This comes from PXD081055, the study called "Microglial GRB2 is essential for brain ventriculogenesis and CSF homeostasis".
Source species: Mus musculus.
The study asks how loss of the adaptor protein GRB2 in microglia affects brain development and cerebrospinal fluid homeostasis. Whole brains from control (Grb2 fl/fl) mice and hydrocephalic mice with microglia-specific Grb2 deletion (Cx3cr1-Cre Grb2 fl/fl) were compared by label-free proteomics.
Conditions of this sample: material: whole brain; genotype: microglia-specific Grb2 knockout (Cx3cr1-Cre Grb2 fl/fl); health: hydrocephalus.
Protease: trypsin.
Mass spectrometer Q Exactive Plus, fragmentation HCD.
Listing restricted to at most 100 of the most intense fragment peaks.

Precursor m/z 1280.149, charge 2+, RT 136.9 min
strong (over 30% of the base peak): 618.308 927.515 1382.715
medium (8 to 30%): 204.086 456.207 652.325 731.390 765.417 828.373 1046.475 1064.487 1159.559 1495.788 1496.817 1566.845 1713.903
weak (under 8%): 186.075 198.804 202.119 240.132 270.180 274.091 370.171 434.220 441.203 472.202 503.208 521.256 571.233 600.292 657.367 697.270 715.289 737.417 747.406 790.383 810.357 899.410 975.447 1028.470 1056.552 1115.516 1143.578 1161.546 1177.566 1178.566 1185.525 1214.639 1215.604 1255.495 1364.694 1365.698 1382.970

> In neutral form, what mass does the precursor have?
From (m/z − 1.00728) × 2 we get 2558.283 Da.

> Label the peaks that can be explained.
240.132 -> PAA internal, 370.171 -> b5-H2O, 434.220 -> y4, 456.207 -> PAASE internal, 472.202 -> PSSAE internal, 503.208 -> b6, 521.256 -> y5, 600.292 -> y6-H2O, 618.308 -> y6, 715.289 -> b8-H2O, 731.390 -> y7, 828.373 -> b9-H2O, 927.515 -> y9, 975.447 -> b10-H2O, 1046.475 -> b11-H2O, 1056.552 -> y10, 1064.487 -> b11, 1143.578 -> y11, 1159.559 -> b12-H2O, 1177.566 -> b12, 1214.639 -> y12, 1364.694 -> y14-H2O, 1365.698 -> y14-NH3, 1382.715 -> y14, 1495.788 -> y15, 1566.845 -> y16, 1713.903 -> y17

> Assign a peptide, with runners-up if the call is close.
GSGSVDETLFALPAASEPVIPSSAEK
Estimated probability: 99%
Other possibilities: n/a